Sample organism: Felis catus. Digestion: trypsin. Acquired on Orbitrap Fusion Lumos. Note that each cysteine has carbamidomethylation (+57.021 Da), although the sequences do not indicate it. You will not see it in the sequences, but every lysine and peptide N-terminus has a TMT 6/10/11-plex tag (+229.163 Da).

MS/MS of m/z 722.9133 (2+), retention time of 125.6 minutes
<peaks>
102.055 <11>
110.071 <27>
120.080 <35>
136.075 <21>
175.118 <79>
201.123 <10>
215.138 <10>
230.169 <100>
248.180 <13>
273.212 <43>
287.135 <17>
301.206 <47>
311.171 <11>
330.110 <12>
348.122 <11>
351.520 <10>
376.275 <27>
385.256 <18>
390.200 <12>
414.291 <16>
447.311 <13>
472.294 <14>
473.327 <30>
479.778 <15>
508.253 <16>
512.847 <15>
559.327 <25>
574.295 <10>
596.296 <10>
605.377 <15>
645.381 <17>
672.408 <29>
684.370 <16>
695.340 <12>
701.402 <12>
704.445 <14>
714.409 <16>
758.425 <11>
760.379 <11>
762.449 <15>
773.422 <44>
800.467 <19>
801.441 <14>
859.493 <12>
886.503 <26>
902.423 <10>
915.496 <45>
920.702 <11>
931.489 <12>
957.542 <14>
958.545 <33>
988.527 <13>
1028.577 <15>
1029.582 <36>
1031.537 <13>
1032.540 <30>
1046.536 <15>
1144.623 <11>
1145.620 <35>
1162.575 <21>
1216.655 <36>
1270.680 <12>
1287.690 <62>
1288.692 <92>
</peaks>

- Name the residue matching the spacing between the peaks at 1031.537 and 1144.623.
  The difference is 113.086, which corresponds to leucine or isoleucine (L/I), residue mass 113.084.

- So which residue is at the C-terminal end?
  Arginine, symbol R.

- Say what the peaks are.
  Imm-E = 102.06; y1 = 175.12; cleaved tag = 230.17; a1 = 273.21; y2-NH3 = 287.14; b1 = 301.21; b2 = 414.29; y5 = 559.33; y6 = 672.41; prec-NH3 2+ = 714.41; b5 = 773.42; y7 = 801.44; b6 = 886.50; b7 = 957.54; b8 = 1028.58; y9 = 1031.54; y10 = 1144.62

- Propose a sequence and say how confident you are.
  ALTEELAALER
Match probability: 0.99
Also possible: none

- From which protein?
  Estradiol 17-beta-dehydrogenase 11 (HSD17B11, A0ABI7YRL8), residues 198 to 208.

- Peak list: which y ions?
  y1, y5, y6, y7, y9 and y10.